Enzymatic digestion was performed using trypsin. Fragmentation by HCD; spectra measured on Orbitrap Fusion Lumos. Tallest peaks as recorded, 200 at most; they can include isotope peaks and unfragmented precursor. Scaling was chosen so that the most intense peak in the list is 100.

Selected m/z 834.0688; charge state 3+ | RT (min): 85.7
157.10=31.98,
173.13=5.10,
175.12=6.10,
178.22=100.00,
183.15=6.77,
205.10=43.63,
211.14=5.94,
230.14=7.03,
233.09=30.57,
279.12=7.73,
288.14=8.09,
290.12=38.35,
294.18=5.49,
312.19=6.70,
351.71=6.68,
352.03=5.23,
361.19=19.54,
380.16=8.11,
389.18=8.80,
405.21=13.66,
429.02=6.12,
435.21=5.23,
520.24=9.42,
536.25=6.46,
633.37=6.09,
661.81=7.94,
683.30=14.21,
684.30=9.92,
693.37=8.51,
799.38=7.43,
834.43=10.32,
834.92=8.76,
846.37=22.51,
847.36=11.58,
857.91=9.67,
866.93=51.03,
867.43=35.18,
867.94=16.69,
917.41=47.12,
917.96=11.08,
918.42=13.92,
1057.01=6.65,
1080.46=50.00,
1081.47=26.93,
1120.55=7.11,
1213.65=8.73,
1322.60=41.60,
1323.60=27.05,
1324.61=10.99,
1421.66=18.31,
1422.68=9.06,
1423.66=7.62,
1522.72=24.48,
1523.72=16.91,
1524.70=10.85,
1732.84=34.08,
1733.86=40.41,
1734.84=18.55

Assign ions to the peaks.
y13++ 866.93
y8+ 1080.46
y7+ 917.41
a2+ 205.10
y9+ 1322.60
y13+ M+1 1733.86
b3+ 290.12
y13++ M+1 867.43
y13+ 1732.84
int. GV 157.10
b2+ 233.09
y9+ M+1 1323.60
y8+ M+1 1081.47
y11+ 1522.72
y6+ 846.37
a4+ 361.19
y10+ 1421.66
y11+ M+1 1523.72
y13++ M+2 867.94
y5+ 683.30
y7+ M+1 918.42
y3+ 405.21
y9+ M+2 1324.61
y13-H2O++ 857.91
b5+ 520.24
b4+ 389.18
int. MFT 380.16
int. MGV 288.14
y9++ 661.81
int. MF 279.12
int. PL-CO 183.15
int. TPL 312.19
y1+ 175.12
int. PL 211.14
int. TPL-H2O 294.18
int. GVMF 435.21

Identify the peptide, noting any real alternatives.
TMGVMFTPLTVK[GG]YAYYDTER
Chance of being right: 99%
Not ruled out: -

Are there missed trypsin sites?
The peptide contains none.

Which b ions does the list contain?
b2, b3, b4 and b5.

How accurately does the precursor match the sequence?
Taking 834.0677 as the calculated m/z, the error equals +1.3 ppm.

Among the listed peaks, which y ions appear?
y1, y3, y5, y6, y7, y8, y9, y10, y11 and y13.